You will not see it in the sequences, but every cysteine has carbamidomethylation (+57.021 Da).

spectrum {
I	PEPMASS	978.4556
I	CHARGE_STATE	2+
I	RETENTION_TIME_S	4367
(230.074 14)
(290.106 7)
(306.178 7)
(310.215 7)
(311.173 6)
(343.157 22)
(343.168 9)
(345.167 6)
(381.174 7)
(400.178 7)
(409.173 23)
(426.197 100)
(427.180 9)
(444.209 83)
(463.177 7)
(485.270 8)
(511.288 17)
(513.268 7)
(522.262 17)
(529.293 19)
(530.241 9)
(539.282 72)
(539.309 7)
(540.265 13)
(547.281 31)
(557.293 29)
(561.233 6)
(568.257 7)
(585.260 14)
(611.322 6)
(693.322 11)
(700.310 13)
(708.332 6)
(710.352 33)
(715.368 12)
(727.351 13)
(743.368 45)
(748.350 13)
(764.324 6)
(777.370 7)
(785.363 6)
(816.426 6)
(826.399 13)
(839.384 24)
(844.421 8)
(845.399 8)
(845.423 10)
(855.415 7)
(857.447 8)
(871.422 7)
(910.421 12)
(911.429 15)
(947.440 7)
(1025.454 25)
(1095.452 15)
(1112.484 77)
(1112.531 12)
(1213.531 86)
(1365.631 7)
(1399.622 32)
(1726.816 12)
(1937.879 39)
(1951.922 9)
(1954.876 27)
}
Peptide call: DNLTLWTSDAEYNQSAK
Estimated confidence: confident
Runners-up: -
Modifications: none
Chemical formula: C84H126N22O32
Precursor error: +3.0 ppm
Matched intensity: 68%
Bonds covered: 11 of 16
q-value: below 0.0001
Source protein: Checkpoint signal transducer rad25 (rad25, P42657)
Position in protein: 227-243
Precursor neutral mass: 1954.897 Da
Residues whose order the peaks leave open: D1-N2, N13-K17
Fragment matches: b2 230.074; b3 343.157; b4-H2O 426.197; b4-NH3 427.180; b4 444.209; a5 529.293; b5-H2O 539.282; b5-NH3 540.265; y5 547.281; b5 557.293; y6-NH3 693.322; y12++ 700.310; y6 710.352; b6 743.368; y13-NH3++ 748.350; a7 816.426; b7-H2O 826.399; y7 839.384; b7 844.421; y15-NH3++ 855.415; y8 910.421; y9 1025.454; y10-NH3 1095.452; y10 1112.484; y11 1213.531; y12 1399.622; y15 1726.816

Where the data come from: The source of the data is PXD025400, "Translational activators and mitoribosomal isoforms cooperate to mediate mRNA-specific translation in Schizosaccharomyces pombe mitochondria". Source organism: Schizosaccharomyces pombe 927. Enzymatic digestion was performed using trypsin. Which instrument? timsTOF Pro.